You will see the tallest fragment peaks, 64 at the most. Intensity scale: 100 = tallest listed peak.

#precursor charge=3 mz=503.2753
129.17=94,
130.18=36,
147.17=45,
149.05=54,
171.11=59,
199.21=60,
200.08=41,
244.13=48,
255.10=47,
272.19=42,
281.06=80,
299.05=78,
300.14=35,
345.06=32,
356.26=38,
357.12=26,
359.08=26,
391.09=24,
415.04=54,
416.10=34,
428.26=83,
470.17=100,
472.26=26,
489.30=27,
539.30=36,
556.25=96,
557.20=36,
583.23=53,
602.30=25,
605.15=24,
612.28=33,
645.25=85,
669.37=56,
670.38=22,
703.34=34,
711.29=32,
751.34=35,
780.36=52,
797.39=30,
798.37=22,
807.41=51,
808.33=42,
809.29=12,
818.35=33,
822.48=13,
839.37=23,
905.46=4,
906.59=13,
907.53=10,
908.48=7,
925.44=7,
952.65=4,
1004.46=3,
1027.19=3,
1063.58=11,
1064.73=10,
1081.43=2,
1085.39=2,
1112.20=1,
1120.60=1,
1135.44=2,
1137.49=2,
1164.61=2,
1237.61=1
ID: HAFNLQQLQGVPR [0.99]
Molecular formula: C67H106N22O18 | Precursor error: -1.0 ppm | Bonds covered: 8 of 12 | Source protein: Ubiquitin carboxyl-terminal hydrolase (usp5.L, Q6AX35) | Location: 178-190 | Species: Xenopus laevis | Measured neutral mass: 1506.804 Da
Peak identities: [(272.19, "y2"), (356.26, "b6++"), (428.26, "y4"), (470.17, "b4"), (556.25, "y5"), (557.20, "y5 isotope"), (583.23, "b5"), (669.37, "y6"), (670.38, "y6 isotope"), (711.29, "b6"), (797.39, "y7"), (839.37, "b7"), (925.44, "y8"), (952.65, "b8"), (1137.49, "b10")]

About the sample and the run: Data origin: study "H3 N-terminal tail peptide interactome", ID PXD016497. The sample was sourced from Xenopus laevis. Sample details: material: egg extract; extract: biotinylated H3.3 N-terminal tail peptide pull-down, streptavidin beads. Proteins were digested with trypsin. Instrument and fragmentation method: Orbitrap Fusion, HCD. Expect fragment mass errors of up to 0.5 m/z.